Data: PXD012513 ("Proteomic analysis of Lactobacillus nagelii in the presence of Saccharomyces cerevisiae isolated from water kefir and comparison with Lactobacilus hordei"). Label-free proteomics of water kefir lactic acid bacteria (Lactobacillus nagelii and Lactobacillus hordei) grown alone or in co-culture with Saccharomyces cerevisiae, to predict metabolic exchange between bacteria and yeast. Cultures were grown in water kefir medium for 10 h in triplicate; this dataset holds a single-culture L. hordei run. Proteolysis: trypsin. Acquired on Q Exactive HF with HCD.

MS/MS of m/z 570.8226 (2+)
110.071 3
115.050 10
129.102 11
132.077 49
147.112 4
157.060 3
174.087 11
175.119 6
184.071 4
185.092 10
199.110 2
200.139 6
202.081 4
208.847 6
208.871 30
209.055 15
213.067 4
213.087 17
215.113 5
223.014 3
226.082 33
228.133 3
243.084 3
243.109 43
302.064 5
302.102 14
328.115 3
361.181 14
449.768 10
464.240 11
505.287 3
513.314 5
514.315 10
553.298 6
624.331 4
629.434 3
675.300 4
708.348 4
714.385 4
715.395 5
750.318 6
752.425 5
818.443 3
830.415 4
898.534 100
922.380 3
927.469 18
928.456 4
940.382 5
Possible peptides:
1) NQPGDQLLKK	0.85
Mods: none; Monoisotopic mass: 1139.6299 Da; Share of listed intensity explained: 40%; Cleavages seen: 3 of 9; From protein: Acetolactate synthase large subunit (BSQ49_01410, A0A3Q8CL59); Position in protein: 265-274
Peak assignments:
147.112: y1
629.434: y5
898.534: y8
449.768: y8^2
243.109: b2
129.102: y1-H2O
505.287: y9-NH3^2
226.082: b2-NH3
215.113: a2
624.331: internal PGDQLL